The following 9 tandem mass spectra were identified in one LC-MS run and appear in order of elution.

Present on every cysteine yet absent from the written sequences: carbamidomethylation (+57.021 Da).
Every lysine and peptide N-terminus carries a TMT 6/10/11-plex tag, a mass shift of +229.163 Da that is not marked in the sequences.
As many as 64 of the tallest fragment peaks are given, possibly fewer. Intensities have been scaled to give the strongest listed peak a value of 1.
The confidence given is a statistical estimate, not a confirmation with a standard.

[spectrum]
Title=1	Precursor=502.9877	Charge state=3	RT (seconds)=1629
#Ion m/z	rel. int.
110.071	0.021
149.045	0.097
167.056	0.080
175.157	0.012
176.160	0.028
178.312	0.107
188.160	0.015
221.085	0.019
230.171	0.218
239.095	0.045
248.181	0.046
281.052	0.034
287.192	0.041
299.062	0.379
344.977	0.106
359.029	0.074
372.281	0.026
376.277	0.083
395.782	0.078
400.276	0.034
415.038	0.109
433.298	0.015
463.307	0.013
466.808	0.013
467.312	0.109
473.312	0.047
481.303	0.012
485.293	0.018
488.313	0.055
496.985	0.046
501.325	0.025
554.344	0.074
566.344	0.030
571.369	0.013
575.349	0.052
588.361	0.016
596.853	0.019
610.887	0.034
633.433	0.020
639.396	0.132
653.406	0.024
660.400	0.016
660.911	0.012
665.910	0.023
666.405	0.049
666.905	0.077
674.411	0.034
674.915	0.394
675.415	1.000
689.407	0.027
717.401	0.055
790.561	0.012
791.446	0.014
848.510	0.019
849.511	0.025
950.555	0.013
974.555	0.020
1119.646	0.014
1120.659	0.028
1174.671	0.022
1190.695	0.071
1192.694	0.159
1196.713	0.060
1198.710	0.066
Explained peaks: 376.277 is y1 +K, 790.561 is y3 +GK, 395.782 is y3++, 554.344 is y6++ +TSE, 610.887 is y7++ +L, 287.192 is b1 +G, 400.276 is b2 +L, 501.325 is b3 +T, 588.361 is b4 +S, 717.401 is b5 +E, 566.344 is b7++ +GK, 372.281 is a2, 689.407 is a5, 496.985 is parent-H2O+++, 230.171 is tag ion
Best candidate: GLTSEGKK
Chance of being right: 90%
Molecular formula: C58[13C]12H122N13[15N]3O19
Precursor mass error: +1.8 ppm
Neutral mass: 1505.941 Da

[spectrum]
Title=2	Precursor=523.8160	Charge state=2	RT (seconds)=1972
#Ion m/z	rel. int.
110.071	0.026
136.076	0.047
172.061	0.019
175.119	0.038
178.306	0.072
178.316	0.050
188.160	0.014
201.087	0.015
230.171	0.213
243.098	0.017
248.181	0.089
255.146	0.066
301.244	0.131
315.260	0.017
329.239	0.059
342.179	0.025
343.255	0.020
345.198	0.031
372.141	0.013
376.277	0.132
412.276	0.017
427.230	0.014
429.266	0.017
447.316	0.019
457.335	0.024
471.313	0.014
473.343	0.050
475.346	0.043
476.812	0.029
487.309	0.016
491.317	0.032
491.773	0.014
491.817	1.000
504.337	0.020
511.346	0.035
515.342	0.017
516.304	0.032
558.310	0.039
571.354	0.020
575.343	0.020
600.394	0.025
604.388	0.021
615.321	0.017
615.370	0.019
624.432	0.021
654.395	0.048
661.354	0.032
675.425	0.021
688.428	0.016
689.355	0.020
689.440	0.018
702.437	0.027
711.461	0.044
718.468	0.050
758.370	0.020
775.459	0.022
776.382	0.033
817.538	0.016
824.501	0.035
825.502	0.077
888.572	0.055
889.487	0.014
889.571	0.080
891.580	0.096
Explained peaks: 175.119 is y1 +R, 571.354 is y5, 329.239 is b1 +V, 575.343 is b3 +M(+15.99)V, 688.428 is b4 +I, 775.459 is b5 +S, 255.146 is y2-NH3, 342.179 is y3-NH3, 654.395 is y6-CH4SO, 412.276 is b2-CH4SO, 511.346 is b3-CH4SO, 624.432 is b4-CH4SO, 711.461 is b5-CH4SO, 301.244 is a1, 491.817 is parent-CH4SO++, 230.171 is tag ion
Best candidate: VM(+15.99)VISPR
Chance of being right: 90%
Molecular formula: C43[13C]4H84N11[15N]O12S
Precursor mass error: +1.7 ppm
Neutral mass: 1045.617 Da

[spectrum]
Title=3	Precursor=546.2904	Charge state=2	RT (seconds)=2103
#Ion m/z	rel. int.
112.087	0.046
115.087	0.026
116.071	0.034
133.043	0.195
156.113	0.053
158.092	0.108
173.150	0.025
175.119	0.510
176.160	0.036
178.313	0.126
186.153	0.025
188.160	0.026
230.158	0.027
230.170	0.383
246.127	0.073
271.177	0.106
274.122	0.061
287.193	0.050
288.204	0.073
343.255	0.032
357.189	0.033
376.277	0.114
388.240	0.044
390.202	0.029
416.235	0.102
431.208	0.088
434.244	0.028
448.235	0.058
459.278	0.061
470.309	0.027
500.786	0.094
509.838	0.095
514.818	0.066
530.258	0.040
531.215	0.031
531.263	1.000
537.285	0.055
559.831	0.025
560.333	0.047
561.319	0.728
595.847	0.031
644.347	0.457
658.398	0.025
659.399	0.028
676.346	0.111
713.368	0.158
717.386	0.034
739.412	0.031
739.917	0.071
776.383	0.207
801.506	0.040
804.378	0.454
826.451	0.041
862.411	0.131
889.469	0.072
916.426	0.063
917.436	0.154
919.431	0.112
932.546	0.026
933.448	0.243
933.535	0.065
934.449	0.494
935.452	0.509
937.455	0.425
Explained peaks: 175.119 is y1 +R, 288.204 is y2 +L, 448.235 is y3 +C, 561.319 is y4 +L, 676.346 is y5 +D, 287.193 is b1 +G, 416.235 is b2 +E, 531.263 is b3 +D, 644.347 is b4 +L, 804.378 is b5 +C, 158.092 is y1-NH3, 271.177 is y2-NH3, 431.208 is y3-NH3, 388.240 is a2, 776.383 is a5, 537.285 is parent-H2O++, 246.127 is LC-CO internal, 274.122 is LC internal, 112.087 is R-NH3 immonium, 133.043 is C(cam) immonium, 230.170 is tag ion
Best candidate: GEDLCLR
Chance of being right: 99%
Molecular formula: C42[13C]4H79N12[15N]O15S
Precursor mass error: +1.7 ppm
Neutral mass: 1090.566 Da

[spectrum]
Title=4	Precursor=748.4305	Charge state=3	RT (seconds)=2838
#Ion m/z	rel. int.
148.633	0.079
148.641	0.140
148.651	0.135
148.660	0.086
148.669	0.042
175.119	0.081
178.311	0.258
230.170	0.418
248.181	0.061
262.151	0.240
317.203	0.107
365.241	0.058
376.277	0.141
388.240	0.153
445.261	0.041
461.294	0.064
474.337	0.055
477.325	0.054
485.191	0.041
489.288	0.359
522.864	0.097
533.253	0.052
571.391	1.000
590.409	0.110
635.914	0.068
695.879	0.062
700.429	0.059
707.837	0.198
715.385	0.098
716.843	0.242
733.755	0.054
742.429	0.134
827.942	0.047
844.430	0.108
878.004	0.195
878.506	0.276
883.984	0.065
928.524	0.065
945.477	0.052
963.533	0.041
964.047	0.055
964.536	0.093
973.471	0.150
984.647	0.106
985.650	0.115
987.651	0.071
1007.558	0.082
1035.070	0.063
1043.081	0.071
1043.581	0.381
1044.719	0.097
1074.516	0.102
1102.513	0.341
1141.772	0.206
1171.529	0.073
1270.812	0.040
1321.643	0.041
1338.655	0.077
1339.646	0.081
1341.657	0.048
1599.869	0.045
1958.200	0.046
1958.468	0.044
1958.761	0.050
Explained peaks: 376.277 is y1 +K, 477.325 is y2 +T, 590.409 is y3 +L, 474.337 is y4++ +K, 1044.719 is y5 +P, 522.864 is y5++, 1141.772 is y6 +P, 571.391 is y6++, 1270.812 is y7 +E, 635.914 is y7++, 700.429 is y8++ +E, 878.004 is y11++ +PEE, 928.524 is y12++ +T, 964.047 is y13++ +A, 317.203 is b1 +S, 388.240 is b2 +A, 489.288 is b3 +T, 715.385 is b5 +PE, 844.430 is b6 +E, 973.471 is b7 +E, 1102.513 is b8 +E, 883.984 is b12++, 461.294 is a3, 945.477 is a7, 1074.516 is a8, 742.429 is parent-H2O+++, 485.191 is PEEE internal, 230.170 is tag ion, 878.506 is y11++ isotope
Best candidate: SATPEEEEPPKLTK
Chance of being right: 99%
Molecular formula: C91[13C]12H170N19[15N]3O32
Precursor mass error: +1.4 ppm
Neutral mass: 2242.270 Da

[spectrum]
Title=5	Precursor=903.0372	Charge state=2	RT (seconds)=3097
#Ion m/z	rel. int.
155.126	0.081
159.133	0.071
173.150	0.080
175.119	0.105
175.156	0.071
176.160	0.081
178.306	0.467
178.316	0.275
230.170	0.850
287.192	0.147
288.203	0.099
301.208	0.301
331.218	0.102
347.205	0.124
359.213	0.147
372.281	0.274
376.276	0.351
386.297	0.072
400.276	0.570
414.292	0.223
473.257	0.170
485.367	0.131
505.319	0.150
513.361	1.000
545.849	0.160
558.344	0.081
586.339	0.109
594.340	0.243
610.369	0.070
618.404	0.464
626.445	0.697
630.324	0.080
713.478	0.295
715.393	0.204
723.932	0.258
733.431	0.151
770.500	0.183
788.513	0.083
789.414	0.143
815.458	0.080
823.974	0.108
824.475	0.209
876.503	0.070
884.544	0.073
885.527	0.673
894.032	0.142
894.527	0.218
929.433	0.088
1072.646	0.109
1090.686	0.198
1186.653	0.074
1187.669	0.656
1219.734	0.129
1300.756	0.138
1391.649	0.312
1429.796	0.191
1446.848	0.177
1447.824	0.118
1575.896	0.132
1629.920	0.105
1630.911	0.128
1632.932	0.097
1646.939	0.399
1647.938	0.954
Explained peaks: 376.276 is y1 +K, 505.319 is y2 +E, 618.404 is y3 +I, 733.431 is y4 +D, 1090.686 is y5 +K, 545.849 is y5++, 1219.734 is y6 +E, 610.369 is y6++, 1446.848 is y8 +NI, 723.932 is y8++, 359.213 is b1 +E, 473.257 is b2 +N, 586.339 is b3 +I, 1072.646 is b5 +EK, 1187.669 is b6 +D, 594.340 is b6++, 1300.756 is b7 +I, 1429.796 is b8 +E, 331.218 is a1, 558.344 is a3, 894.032 is parent-H2O++, 894.527 is parent-NH3++, 230.170 is tag ion
Best candidate: ENIEKDIEK
Chance of being right: 99%
Molecular formula: C71[13C]12H140N15[15N]3O25
Precursor mass error: +2.6 ppm
Neutral mass: 1804.060 Da

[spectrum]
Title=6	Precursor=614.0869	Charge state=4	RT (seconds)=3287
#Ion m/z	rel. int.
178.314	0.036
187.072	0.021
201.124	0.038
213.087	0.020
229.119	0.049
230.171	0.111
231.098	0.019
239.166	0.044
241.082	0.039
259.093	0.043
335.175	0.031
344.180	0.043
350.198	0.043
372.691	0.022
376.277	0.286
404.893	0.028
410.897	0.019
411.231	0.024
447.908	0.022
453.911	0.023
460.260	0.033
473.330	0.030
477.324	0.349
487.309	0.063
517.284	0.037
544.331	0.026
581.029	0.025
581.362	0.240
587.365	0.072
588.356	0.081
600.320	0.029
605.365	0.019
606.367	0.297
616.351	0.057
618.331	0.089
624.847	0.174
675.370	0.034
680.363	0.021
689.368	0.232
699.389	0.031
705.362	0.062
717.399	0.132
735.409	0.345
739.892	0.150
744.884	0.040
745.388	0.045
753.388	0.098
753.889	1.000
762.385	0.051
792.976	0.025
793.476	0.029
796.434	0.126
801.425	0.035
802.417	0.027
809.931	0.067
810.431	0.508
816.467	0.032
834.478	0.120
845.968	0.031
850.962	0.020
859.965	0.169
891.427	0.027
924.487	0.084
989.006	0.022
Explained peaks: 376.277 is y1 +K, 477.324 is y2 +T, 239.166 is y2++, 606.367 is y3 +E, 735.409 is y4 +E, 834.478 is y5 +V, 460.260 is b2 +TE, 517.284 is b3 +G, 618.331 is b4 +T, 705.362 is b5 +S, 762.385 is b6 +G, 891.427 is b7 +E, 624.847 is b8++ +K, 689.368 is b9++ +E, 753.889 is b10++ +E, 810.431 is b11++ +I, 859.965 is b12++ +V, 924.487 is b13++ +E, 989.006 is b14++ +E, 588.356 is y3-H2O, 717.399 is y4-H2O, 816.467 is y5-H2O, 600.320 is b4-H2O, 680.363 is b9-H2O++, 744.884 is b10-H2O++, 801.425 is b11-H2O++, 850.962 is b12-H2O++, 187.072 is EG internal, 201.124 is VE-CO internal, 213.087 is ET-H2O internal, 229.119 is VE internal, 231.098 is ET internal, 241.082 is EE-H2O internal, 259.093 is EE internal, 487.309 is EK internal, 544.331 is GEK internal, 616.351 is EKE internal, 230.171 is tag ion, 745.388 is b10-H2O++ isotope
Best candidate: TEGTSGEKEEIVEETK
Chance of being right: 99%
Molecular formula: C96[13C]12H180N21[15N]3O39
Precursor mass error: +1.3 ppm
Neutral mass: 2452.318 Da

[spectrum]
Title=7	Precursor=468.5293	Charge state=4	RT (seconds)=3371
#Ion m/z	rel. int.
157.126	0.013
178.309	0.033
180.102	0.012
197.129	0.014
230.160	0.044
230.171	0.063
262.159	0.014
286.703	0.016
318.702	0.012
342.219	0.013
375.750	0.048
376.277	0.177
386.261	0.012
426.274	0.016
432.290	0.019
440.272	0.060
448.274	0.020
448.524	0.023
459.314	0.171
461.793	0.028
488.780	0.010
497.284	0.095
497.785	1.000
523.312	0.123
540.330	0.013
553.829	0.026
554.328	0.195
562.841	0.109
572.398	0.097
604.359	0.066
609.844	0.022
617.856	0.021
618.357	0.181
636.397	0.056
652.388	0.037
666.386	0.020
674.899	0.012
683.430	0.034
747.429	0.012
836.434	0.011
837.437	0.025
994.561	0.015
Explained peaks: 376.277 is y1 +K, 523.312 is y2 +M(+15.99), 262.159 is y2++, 636.397 is y3 +L, 318.702 is y3++, 375.750 is b2++ +YK, 440.272 is b3++ +E, 994.561 is b4 +D, 497.785 is b4++, 554.328 is b5++ +I, 618.357 is b6++ +Q, 674.899 is b7++ +L, 459.314 is y2-CH4SO, 230.160 is y2-CH4SO++, 572.398 is y3-CH4SO, 286.703 is y3-CH4SO++, 747.429 is y4-NH3, 488.780 is b4-H2O++, 609.844 is b6-NH3++, 666.386 is b7-NH3++, 230.171 is tag ion
Best candidate: YKEDIQLM(+15.99)K
Chance of being right: 99%
Molecular formula: C76[13C]12H146N15[15N]3O23S
Precursor mass error: +2.0 ppm
Neutral mass: 1870.088 Da

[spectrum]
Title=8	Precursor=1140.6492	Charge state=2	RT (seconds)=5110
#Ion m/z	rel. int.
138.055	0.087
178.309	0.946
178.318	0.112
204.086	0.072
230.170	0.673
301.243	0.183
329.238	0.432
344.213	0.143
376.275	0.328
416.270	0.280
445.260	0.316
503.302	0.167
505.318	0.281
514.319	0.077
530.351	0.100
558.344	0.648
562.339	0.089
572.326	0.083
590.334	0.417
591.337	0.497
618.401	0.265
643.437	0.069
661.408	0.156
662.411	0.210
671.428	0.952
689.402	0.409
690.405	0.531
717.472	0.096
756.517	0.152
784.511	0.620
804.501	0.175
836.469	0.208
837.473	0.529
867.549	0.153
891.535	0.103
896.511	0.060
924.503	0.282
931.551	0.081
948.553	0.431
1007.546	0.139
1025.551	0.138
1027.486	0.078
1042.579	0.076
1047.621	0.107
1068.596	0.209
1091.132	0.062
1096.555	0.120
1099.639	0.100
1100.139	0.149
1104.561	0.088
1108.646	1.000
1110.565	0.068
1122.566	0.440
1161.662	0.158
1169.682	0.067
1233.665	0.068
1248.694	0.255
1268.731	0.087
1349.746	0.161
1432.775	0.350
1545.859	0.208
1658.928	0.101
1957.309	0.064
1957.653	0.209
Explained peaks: 376.275 is y1 +K, 505.318 is y2 +E, 618.401 is y3 +I, 717.472 is y4 +V, 804.501 is y5 +S, 891.535 is y6 +S, 948.553 is y7 +G, 1047.621 is y8 +V, 1161.662 is y9 +N, 1248.694 is y10 +S, 1349.746 is y11 +T, 344.213 is b1 +N, 445.260 is b2 +T, 558.344 is b3 +L, 671.428 is b4 +L, 784.511 is b5 +I, 931.551 is b6 +M(+15.99), 1233.665 is b9 +TSN, 572.326 is y9-H2O++, 1432.775 is y12-CH4SO, 1545.859 is y13-CH4SO, 867.549 is b6-CH4SO, 1268.731 is b10-CH4SO, 530.351 is a3, 643.437 is a4, 756.517 is a5, 1108.646 is parent-CH4SO++, 230.170 is tag ion
Best candidate: NTLLIM(+15.99)TSNVGSSVIEK
Chance of being right: 99%
Molecular formula: C93[13C]8H176N22[15N]2O32S
Precursor mass error: +1.1 ppm
Neutral mass: 2279.284 Da

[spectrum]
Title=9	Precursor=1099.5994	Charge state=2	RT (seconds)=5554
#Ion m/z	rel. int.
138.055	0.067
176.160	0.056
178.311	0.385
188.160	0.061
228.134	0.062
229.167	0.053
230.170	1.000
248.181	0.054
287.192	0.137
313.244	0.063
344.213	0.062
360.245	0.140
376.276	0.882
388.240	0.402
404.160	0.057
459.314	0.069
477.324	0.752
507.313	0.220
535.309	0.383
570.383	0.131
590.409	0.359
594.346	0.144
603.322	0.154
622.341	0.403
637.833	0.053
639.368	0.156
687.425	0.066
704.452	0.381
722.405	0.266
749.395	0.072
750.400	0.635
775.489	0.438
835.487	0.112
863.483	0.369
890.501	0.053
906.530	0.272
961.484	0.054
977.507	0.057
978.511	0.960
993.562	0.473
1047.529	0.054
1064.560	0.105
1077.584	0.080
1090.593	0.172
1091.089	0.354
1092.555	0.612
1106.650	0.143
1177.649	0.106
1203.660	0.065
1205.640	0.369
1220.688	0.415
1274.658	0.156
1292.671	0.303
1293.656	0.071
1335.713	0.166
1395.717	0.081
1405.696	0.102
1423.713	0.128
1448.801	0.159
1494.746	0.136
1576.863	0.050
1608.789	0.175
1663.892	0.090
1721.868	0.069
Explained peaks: 376.276 is y1 +K, 477.324 is y2 +T, 590.409 is y3 +I, 704.452 is y4 +N, 775.489 is y5 +A, 906.530 is y6 +M, 993.562 is y7 +S, 1106.650 is y8 +L, 1220.688 is y9 +N, 1335.713 is y10 +D, 1448.801 is y11 +L, 1576.863 is y12 +Q, 1663.892 is y13 +S, 287.192 is b1 +G, 388.240 is b2 +T, 535.309 is b3 +F, 622.341 is b4 +S, 750.400 is b5 +Q, 863.483 is b6 +L, 978.511 is b7 +D, 1092.555 is b8 +N, 1205.640 is b9 +L, 1292.671 is b10 +S, 1423.713 is b11 +M, 1494.746 is b12 +A, 1608.789 is b13 +N, 1721.868 is b14 +I, 459.314 is y2-H2O, 687.425 is y4-NH3, 1203.660 is y9-NH3, 961.484 is b7-NH3, 1274.658 is b10-H2O, 1405.696 is b11-H2O, 360.245 is a2, 507.313 is a3, 594.346 is a4, 722.405 is a5, 835.487 is a6, 1064.560 is a8, 1177.649 is a9, 1395.717 is a11, 1090.593 is parent-H2O++, 1091.089 is parent-NH3++, 228.134 is NL internal, 404.160 is SMAN internal, 230.170 is tag ion
Best candidate: GTFSQLDNLSMANITK
Chance of being right: 99%
Molecular formula: C90[13C]8H162N22[15N]2O30S
Precursor mass error: +1.1 ppm
Neutral mass: 2197.184 Da

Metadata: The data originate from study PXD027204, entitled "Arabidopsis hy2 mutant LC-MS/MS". Sampled organism(s): Arabidopsis thaliana. Seedlings lysed in urea/SDS buffer, FASP digestion, TMT6 labelling, offline pre-fractionation on Ultimate 3000, nano-LC-MS/MS on Orbitrap Fusion Lumos with EASY-nLC; Proteome Discoverer 2.1 and Scaffold Q+. Experimental condition: strain: Col-4; material: seedlings; genotype: wild type; medium: half-strength Murashige and Skoog, 1% sucrose, agar; fraction: 5. Proteins were cut into peptides with trypsin. The peptide ions were fragmented by HCD; the mass spectrometer was Orbitrap Fusion Lumos.